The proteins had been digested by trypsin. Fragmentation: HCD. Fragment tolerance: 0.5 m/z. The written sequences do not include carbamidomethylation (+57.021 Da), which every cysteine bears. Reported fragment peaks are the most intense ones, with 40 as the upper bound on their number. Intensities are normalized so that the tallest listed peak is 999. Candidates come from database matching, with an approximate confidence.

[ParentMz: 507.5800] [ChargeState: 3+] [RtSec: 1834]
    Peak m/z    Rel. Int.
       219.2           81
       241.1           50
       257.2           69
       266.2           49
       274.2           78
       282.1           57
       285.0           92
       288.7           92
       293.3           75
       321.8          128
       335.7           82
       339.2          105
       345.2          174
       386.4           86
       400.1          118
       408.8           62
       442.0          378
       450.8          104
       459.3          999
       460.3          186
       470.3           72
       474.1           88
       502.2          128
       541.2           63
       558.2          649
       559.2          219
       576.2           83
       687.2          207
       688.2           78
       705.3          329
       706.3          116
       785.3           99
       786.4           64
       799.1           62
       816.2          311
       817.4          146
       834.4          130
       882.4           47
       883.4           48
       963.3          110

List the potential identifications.
GSHGYGQEFVNAVR 99%

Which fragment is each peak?
- y(4), 459.3
- y(5), 558.2
- y(6), 705.3
- b(8), 816.2
- b(7), 687.2
- y(4) isotope, 460.3
- y(3), 345.2
- b(8) isotope, 817.4
- y(7), 834.4
- b(5), 502.2
- b(8)-NH3++ or b(8)-H2O++, 400.1
- y(6) isotope, 706.3
- b(9), 963.3
- b(4), 339.2
- a(5), 474.1
- b(7) isotope, 688.2
- y(2), 274.2
- y(2)-NH3, 257.2
- b(8)-NH3, 799.1
- b(3), 282.1

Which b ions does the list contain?
b3, b4, b5, b7, b8 and b9.

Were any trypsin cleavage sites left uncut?
None were missed.

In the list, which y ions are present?
y2, y3, y4, y5, y6 and y7.

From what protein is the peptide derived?
Uncharacterized peptidase YuxL (yuxL, P39839), residues 469 to 482.